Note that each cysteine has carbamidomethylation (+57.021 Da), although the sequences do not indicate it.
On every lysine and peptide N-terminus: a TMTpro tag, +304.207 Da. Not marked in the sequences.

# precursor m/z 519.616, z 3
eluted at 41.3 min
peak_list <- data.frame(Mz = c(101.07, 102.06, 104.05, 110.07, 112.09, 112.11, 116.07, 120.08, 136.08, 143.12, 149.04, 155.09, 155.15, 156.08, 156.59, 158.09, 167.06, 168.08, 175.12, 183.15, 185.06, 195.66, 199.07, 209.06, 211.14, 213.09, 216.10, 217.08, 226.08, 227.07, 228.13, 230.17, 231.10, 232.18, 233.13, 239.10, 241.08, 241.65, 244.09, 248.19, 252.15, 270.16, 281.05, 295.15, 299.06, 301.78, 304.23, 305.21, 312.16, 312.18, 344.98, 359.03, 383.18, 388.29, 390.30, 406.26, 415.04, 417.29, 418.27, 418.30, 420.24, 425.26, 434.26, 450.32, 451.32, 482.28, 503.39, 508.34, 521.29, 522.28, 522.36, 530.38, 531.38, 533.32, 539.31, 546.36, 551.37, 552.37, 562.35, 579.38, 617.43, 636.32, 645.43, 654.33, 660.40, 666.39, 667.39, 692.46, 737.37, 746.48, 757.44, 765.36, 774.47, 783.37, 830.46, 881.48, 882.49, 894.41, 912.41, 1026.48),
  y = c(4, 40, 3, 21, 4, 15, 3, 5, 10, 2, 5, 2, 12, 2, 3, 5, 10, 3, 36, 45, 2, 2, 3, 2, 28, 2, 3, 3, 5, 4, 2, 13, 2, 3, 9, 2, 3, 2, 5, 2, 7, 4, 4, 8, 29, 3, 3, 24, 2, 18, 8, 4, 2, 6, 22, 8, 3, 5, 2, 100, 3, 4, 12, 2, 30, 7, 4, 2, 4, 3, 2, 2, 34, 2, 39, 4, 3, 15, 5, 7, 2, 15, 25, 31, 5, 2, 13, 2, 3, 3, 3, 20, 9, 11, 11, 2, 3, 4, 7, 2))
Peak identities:
175.12,y1
312.18,y2
156.59,y2++
425.26,y3
482.28,y4
241.65,y4++
539.31,y5
270.16,y5++
654.33,y6
783.37,y7
912.41,y8
418.30,b1
531.38,b2
645.43,b3
774.47,b4
158.09,y1-NH3
295.15,y2-NH3
233.13,y4-NH3++
522.28,y5-NH3
636.32,y6-H2O
765.36,y7-H2O
383.18,y7-H2O++
894.41,y8-H2O
757.44,b4-NH3
390.30,a1
503.39,a2
617.43,a3
746.48,a4
216.10,internal-NE-CO
226.08,internal-NE-H2O
228.13,internal-IN
244.09,internal-NE
102.06,imm E
110.07,imm H
112.09,imm R-NH3
305.21,intact tag
Candidate peptides:
- LINEEDGGIHR, high
Mods: only the fixed ones
Elemental formula: C60[13C]7H110N18[15N]2O22
Calculated monoisotopic mass: 1555.8279 Da
Matched intensity: 56%

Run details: The sample comes from Arabidopsis thaliana. Recorded for this sample: material: seedlings; medium: MS solid medium. The peptides come from proteins digested with trypsin. The measurements used Q Exactive HF as the mass spectrometer and HCD for fragmentation.